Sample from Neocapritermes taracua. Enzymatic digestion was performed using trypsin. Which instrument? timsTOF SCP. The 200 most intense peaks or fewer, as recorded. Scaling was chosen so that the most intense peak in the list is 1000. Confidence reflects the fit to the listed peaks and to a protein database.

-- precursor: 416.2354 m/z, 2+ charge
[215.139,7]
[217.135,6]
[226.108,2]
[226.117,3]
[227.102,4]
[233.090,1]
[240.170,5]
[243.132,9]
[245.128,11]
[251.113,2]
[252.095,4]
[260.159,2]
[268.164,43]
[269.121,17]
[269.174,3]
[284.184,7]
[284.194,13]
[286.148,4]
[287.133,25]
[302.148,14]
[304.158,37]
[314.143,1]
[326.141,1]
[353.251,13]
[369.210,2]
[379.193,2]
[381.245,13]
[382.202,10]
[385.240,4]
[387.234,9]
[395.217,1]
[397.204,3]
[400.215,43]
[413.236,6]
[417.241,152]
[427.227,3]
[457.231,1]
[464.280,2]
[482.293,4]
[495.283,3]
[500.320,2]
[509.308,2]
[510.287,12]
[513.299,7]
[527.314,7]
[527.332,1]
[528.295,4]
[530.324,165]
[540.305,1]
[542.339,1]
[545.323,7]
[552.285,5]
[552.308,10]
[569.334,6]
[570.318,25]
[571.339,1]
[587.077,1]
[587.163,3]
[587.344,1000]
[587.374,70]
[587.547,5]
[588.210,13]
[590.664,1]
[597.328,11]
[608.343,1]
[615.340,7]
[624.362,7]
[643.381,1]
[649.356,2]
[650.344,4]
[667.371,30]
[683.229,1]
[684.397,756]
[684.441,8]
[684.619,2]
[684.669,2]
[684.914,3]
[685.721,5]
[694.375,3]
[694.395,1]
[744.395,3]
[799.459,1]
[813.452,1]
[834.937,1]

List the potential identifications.
FPGLLQ(+0.98)R
Certainty: 0.99

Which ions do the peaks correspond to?
y2 at 304.158, y4 at 530.324, y5 at 587.344, y6 at 684.397, b2 at 245.128, b3 at 302.148, y2-18 at 286.148, y2-17 at 287.133, y3-17 at 400.215, y4-17 at 513.299, y5-17 at 570.318, y6-17 at 667.371, a2 at 217.135, LQ(+0.98)-28 internal at 215.139, LQ(+0.98) internal at 243.132, PGL internal at 268.164, GLL internal at 284.194, PGLL internal at 381.245, GLLQ(+0.98) internal at 413.236, PGLLQ(+0.98) internal at 510.287

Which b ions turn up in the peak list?
b2 and b3.

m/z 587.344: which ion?
m/z 587.344: y5, the last 5 residues (GLLQR), charge 1+.

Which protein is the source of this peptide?
Laccase BP76 (A0A0S3AND7), residues 235 to 241.

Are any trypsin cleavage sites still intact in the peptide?
No site was missed.